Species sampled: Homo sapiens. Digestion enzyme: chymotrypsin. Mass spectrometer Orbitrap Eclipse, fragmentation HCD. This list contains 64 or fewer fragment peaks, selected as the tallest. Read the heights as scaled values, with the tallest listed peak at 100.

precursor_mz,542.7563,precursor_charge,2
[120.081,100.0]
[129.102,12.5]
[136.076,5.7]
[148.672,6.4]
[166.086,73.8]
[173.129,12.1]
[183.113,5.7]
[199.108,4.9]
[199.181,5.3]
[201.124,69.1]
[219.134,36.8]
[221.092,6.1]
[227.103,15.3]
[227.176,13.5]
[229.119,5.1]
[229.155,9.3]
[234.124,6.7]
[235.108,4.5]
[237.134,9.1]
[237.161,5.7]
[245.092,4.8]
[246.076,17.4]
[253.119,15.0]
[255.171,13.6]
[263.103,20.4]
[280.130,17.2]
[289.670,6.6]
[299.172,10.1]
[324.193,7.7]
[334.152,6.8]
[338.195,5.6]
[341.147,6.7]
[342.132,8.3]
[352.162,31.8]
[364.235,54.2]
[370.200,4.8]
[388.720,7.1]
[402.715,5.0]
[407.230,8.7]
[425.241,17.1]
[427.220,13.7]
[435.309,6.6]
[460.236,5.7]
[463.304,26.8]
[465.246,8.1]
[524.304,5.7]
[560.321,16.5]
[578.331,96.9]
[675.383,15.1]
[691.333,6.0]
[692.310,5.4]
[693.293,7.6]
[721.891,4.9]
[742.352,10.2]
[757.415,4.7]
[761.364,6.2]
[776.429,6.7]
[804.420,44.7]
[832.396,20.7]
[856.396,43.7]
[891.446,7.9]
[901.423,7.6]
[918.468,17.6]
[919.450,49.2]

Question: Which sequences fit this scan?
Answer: DLNDRFASF 0.99

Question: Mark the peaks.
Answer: 166.086 [y1], 253.119 [y2], 742.352 [y6], 856.396 [y7], 229.119 [b2], 761.364 [b6], 832.396 [b7], 235.108 [y2-H2O], 901.423 [b8-H2O], 201.124 [a2], 120.081 [F immonium]

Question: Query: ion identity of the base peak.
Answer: Identity of m/z 120.081: F immonium - the immonium ion of phenylalanine.

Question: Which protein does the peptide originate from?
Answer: Neurofilament light polypeptide (NEFL, P07196), residues 96 to 104.

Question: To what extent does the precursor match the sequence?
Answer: Theoretical m/z = 542.7565, thus error = -0.4 ppm.

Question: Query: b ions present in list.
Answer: b2, b6 and b7.